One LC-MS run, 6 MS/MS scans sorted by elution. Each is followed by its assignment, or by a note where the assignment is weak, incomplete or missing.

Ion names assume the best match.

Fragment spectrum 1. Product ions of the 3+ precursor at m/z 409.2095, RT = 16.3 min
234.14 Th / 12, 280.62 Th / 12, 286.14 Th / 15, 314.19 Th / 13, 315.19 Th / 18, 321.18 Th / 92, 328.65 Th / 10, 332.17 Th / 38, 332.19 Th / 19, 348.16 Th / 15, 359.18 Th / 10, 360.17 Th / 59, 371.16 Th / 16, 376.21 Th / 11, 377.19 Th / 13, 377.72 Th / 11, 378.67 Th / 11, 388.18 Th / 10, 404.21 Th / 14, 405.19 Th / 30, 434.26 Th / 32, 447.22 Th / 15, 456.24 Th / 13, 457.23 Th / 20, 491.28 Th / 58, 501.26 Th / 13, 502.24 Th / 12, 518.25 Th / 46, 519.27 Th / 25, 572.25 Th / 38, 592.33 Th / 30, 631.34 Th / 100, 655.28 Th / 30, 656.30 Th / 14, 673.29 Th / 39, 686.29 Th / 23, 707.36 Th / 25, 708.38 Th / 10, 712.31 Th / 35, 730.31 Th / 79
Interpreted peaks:
234.14 y(2) +SK
321.18 y(3) +S
434.26 y(4) +I
491.28 y(5) +G
592.33 y(6) +T
707.36 y(7) +D
519.27 b(4)
404.21 b(3)-H2O
405.19 b(3)-NH3
501.26 b(4)-H2O
502.24 b(4)-NH3
371.16 PDTG internal
Proposed sequence: QVH[Carbamidomethyl]PDTGISSK, probability 0.45; alternatively [Carbamidomethyl]-QVHPDTGISSK, probability 0.20
These differ only in where the modification sits.

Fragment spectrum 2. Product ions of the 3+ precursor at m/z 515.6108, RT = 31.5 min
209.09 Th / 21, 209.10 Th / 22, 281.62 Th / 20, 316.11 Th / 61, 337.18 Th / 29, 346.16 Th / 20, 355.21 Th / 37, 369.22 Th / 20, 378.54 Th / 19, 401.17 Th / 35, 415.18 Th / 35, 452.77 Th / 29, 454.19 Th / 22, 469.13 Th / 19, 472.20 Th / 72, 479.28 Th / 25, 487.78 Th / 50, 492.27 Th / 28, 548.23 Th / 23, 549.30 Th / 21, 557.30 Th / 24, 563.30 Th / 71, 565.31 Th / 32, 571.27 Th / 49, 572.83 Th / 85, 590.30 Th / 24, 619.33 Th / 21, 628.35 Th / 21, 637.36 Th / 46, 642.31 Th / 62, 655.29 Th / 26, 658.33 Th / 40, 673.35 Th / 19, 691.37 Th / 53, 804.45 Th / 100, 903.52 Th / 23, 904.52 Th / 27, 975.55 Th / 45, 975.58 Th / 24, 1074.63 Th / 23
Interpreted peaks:
355.21 y(3) +HAK
492.27 y(4) +H
563.30 y(5) +A
691.37 y(6) +Q
804.45 y(7) +L
903.52 y(8) +V
487.78 y(9)++ +A
572.83 y(11)++ +AV
637.36 y(12)++ +E
401.17 b(3) +[Carbamidomethyl]-VDE
472.20 b(4) +A
571.27 b(5) +V
642.31 b(6) +A
479.28 y(9)-NH3++
628.35 y(12)-H2O++
454.19 b(4)-H2O
346.16 AHH internal
904.52 y(8) isotope
Proposed sequence: [Carbamidomethyl]-VDEAVAVLQAHHAK, probability 0.75

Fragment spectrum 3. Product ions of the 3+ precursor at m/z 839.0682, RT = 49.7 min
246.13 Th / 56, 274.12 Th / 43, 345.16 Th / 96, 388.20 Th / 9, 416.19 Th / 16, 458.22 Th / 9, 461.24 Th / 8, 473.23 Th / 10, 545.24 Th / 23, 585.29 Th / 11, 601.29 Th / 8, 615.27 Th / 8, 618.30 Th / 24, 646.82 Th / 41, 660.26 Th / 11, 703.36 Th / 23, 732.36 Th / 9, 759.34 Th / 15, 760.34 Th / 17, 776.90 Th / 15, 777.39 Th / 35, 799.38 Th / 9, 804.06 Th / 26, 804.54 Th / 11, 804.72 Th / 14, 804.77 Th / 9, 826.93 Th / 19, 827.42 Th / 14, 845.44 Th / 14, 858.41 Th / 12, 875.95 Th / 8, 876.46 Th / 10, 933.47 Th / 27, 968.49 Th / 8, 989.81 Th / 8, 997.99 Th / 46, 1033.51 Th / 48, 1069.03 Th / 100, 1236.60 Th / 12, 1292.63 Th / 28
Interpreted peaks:
274.12 b(2) +C[Carbamidomethyl]L
345.16 b(3) +A
416.19 b(4) +A
545.24 b(5) +E
660.26 b(6) +D
759.34 b(7) +V
858.41 b(8) +V
997.99 b(18)++
1033.51 b(19)++ +A
246.13 a(2)
388.20 a(4)
461.24 DVVF internal
Proposed sequence: C[Carbamidomethyl]LAAEDVVFIGPDTH[Carbamidomethyl]AIQAMGDK, probability 0.25; alternatively C[Carbamidomethyl]LAAEDVVFIGPD[Carbamidomethyl]THAIQAMGDK, probability 0.05
These differ only in where the modification sits.

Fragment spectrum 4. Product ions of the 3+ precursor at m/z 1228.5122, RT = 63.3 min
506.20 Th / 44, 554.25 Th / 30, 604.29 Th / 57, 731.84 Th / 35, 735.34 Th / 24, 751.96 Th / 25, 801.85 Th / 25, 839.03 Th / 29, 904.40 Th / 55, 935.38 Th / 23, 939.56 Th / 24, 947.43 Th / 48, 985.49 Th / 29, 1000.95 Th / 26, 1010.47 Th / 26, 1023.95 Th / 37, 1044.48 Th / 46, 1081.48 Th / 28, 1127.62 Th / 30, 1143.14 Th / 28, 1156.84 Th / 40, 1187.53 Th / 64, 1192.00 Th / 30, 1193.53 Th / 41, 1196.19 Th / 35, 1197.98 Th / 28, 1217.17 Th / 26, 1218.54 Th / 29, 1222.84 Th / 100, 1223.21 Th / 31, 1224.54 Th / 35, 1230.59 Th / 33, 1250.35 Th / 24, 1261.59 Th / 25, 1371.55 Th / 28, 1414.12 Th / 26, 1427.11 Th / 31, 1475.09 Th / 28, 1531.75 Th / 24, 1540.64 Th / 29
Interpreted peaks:
506.20 y(4)
554.25 y(9)++
947.43 y(17)++
1192.00 y(21)++
1475.09 y(26)++
1540.64 y(27)++ +M
604.29 b(5)
735.34 b(6) +M
1218.54 y(11)-NH3
1222.84 parent-NH3+++
Proposed sequence: IFDEVMGC[Carbamidomethyl]FSDS[Phospho]PPQSPTFPEAGHTSLYDEDK, probability 0.20; alternatively IFDEVMGC[Carbamidomethyl]FSDSPPQSPTFPEAGHTS[Phospho]LYDEDK, probability 0.15; alternatively IFDEVMGC[Carbamidomethyl]FSDSPPQS[Phospho]PTFPEAGHTSLYDEDK, probability 0.05
These differ only in where the modification sits.

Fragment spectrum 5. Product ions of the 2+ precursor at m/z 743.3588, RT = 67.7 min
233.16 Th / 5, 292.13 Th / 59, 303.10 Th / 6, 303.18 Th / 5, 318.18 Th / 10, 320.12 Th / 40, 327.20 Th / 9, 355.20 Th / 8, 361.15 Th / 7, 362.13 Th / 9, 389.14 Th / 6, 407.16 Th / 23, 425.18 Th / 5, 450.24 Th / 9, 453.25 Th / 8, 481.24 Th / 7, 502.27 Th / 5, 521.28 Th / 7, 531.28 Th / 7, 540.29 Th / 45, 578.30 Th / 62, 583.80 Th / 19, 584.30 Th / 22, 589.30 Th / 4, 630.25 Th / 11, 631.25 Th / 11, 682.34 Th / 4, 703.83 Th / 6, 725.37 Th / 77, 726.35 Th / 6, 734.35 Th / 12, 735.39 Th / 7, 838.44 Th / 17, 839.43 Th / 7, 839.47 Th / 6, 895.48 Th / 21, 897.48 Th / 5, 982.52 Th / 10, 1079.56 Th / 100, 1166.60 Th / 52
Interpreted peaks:
303.18 y(2) +QR
450.24 y(3) +F
521.28 y(4) +A
578.30 y(5) +G
725.37 y(6) +F
838.44 y(7) +I
895.48 y(8) +G
982.52 y(9) +S
1079.56 y(10) +P
540.29 y(10)++
1166.60 y(11) +S
583.80 y(11)++
320.12 b(2) +[Carbamidomethyl]-DF
407.16 b(3) +S
531.28 y(10)-H2O++
389.14 b(3)-H2O
630.25 b(6)-H2O
292.13 a(2)
734.35 parent-H2O++
318.18 GIF internal
355.20 PSGI internal
502.27 PSGIF internal
584.30 y(11)++ isotope
Proposed sequence: [Carbamidomethyl]-DFSPSGIFGAFQR, probability 0.70

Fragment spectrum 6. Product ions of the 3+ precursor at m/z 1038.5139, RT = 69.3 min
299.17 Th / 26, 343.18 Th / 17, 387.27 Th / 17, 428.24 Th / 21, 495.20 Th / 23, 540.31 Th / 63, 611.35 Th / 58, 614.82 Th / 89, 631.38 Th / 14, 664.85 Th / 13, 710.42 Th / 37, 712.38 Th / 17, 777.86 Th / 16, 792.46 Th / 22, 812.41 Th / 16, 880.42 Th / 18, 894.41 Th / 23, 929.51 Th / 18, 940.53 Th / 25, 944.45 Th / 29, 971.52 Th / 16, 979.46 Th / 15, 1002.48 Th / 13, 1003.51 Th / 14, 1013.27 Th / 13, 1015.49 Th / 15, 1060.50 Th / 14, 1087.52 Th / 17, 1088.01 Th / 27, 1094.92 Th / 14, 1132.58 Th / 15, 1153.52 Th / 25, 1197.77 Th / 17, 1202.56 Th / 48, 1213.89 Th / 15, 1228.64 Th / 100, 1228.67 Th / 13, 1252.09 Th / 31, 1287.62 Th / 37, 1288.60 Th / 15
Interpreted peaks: no assignments
Proposed sequence: unassigned

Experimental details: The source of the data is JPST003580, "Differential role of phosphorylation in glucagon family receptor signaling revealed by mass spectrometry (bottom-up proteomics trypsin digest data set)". Organism of origin: Homo sapiens. Sample details: strain: FreeStyle 293-F; material: cells; treatment: biotinylated GCGR antagonist; dose: 1 µM; time: 10 min. enzyme=trypsin.